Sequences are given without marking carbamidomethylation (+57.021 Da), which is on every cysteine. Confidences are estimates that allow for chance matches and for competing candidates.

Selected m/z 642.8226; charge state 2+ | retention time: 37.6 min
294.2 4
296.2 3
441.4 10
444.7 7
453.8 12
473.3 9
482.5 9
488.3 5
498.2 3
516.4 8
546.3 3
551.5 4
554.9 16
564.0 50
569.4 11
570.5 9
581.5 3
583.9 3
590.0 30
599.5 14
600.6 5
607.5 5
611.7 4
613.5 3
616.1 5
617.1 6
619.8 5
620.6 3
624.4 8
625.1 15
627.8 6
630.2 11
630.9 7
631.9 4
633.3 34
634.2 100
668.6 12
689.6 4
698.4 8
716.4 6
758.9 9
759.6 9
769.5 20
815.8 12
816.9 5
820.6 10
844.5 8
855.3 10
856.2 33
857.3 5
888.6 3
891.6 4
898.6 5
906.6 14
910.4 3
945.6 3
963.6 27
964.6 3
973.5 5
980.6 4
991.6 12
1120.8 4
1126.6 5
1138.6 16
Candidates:
- SAYGHTVQFFK - 0.99
PTMs: none; Formula: C61H85N15O16; Calculated monoisotopic mass: 1283.6299 Da; Explained intensity: 57%; Bonds covered: 9 of 10; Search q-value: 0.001; From protein: Altered inheritance of mitochondria protein 24, mitochondrial (AIM24, P47127); Protein's organism: Saccharomyces cerevisiae; Measured neutral mass: 1283.631 Da
Peak labels:
mz,ion
634.2,p-H2O++
564.0,y9++
963.6,y8
769.5,y6
554.9,y9-H2O++
1138.6,b10
906.6,y7
599.5,y10++ or b6-H2O
991.6,b9
453.8,y7++
668.6,y5
569.4,y4
441.4,y3
473.3,y8-H2O++
482.5,y8++
516.4,b5
844.5,b8
698.4,b7-H2O
716.4,b7
488.3,a5
1126.6,y9
973.5,b9-H2O
1120.8,b10-H2O
498.2,b5-H2O
964.6,y8 isotope
888.6,y7-H2O
945.6,y8-H2O

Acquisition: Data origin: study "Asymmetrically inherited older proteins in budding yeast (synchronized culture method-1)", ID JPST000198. Sample: Saccharomyces cerevisiae. Recorded for this sample: material: daughter cells; treatment: alpha-factor synchronization; time: one cell cycle after G1 release; fraction: fraction 20. Digestion: trypsin. The mass spectrometer was LTQ Orbitrap. Low-resolution MS/MS; allow 0.5 m/z on fragment masses.